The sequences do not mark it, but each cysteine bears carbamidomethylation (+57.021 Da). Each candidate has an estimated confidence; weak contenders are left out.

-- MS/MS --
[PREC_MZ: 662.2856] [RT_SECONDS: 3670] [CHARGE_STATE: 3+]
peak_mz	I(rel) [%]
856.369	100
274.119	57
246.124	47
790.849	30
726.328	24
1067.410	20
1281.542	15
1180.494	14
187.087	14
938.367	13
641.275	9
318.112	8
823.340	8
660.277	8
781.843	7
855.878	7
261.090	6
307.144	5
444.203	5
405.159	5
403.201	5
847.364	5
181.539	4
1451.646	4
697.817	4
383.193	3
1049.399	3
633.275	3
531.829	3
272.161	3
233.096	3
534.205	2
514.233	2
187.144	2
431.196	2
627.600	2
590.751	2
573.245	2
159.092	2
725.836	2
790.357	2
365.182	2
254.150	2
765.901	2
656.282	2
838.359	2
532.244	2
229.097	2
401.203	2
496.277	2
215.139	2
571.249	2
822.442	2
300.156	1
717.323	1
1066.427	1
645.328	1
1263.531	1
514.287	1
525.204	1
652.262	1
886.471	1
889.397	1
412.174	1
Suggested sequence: SWMEGLTLQ[+0.9840]DYSEHCK (very high, 99%)
Calculated mass: 1983.8343 Da
Mass error: +0.4 ppm
Backbone bonds with an ion: 14 of 15
Order not fixed by the main ion series: C15-K16
Fragment ions:
159.092,W immonium
187.144,LT-CO internal
215.139,LT internal
233.096,ME-CO internal
246.124,a2+
254.150,GLT-H2O internal
261.090,ME internal
272.161,GLT internal
274.119,b2+
300.156,EGL internal
307.144,y2+
318.112,MEG internal
401.203,EGLT internal
405.159,b3+
412.174,y6++
431.196,MEGL internal
444.203,y3+
525.204,y8-H2O++
534.205,b4+
571.249,y14+++
573.245,y4+
590.751,y9++
633.275,y15+++
641.275,y10++
656.282,p-H2O+++
660.277,y5+
697.817,y11++
717.323,y12-H2O++
726.328,y12++
781.843,y13-H2O++
790.849,y13++
823.340,y6+
847.364,y14-H2O++
856.369,y14++
938.367,y7+
1049.399,y8-H2O+
1067.410,y8+
1180.494,y9+
1263.531,y10-H2O+
1281.542,y10+
1451.646,y12+

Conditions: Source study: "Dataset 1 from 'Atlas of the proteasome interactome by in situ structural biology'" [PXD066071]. Sample species: Homo sapiens. Sample conditions: treatment: in situ SDA crosslinking with UV; fraction: SEC fraction 10. The digesting enzyme was trypsin. The data come from Orbitrap Eclipse.